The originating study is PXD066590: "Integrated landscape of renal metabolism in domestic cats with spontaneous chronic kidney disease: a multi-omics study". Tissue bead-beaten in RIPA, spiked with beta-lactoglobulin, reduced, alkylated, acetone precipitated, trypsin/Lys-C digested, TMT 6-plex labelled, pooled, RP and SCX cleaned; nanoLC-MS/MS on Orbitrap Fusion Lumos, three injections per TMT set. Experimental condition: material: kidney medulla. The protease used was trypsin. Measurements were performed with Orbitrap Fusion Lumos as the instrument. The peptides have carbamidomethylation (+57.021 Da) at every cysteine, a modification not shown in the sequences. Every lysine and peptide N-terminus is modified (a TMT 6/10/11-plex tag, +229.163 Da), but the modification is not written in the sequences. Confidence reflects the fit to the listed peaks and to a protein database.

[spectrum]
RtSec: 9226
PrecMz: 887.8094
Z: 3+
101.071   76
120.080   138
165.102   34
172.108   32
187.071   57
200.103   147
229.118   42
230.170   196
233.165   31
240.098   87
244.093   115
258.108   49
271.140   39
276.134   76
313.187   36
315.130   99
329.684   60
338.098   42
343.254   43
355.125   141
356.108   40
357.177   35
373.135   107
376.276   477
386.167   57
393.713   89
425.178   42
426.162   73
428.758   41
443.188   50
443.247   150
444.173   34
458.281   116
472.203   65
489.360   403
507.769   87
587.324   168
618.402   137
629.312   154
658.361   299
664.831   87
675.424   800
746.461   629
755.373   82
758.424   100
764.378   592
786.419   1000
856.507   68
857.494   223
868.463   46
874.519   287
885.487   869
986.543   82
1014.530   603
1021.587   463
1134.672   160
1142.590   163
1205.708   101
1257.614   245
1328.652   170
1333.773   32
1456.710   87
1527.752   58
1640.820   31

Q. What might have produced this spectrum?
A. IDEAQVEQDAQALFQAGELK (99%)

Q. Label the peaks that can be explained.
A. 101.071 [imm Q] | 120.080 [imm F] | 172.108 [AQ-CO internal] | 187.071 [DA internal] | 200.103 [AQ internal] | 229.118 [VE internal] | 230.170 [whole tag] | 240.098 [EQ-H2O internal] | 244.093 [QD internal] | 258.108 [EQ internal] | 271.140 [AQA internal] | 276.134 [FQ internal] | 313.187 [QAL internal] | 315.130 [QDA internal] | 343.254 [b1] | 355.125 [EQD-H2O internal] | 357.177 [QVE internal] | 373.135 [EQD internal] | 376.276 [y1] | 386.167 [DAQA internal] | 428.758 [y6-H2O++] | 443.188 [QDAQ internal] | 444.173 [DEAQ internal] | 458.281 [b2] | 472.203 [VEQD internal] | 489.360 [y2] | 587.324 [b3] | 618.402 [y3] | 658.361 [b4] | 675.424 [y4] | 746.461 [y5] | 758.424 [a5] | 786.419 [b5] | 856.507 [y6-H2O] | 857.494 [y6-NH3] | 868.463 [b6-NH3] | 874.519 [y6] | 885.487 [b6] | 1014.530 [b7] | 1021.587 [y7] | 1134.672 [y8] | 1142.590 [b8] | 1205.708 [y9] | 1257.614 [b9] | 1328.652 [b10] | 1333.773 [y10] | 1456.710 [b11] | 1527.752 [b12] | 1640.820 [b13]

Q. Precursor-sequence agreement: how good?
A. The m/z should be 887.8094 in theory, so the error is 0.0 ppm.

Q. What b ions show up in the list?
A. b1, b2, b3, b4, b5, b6, b7, b8, b9, b10, b11, b12 and b13.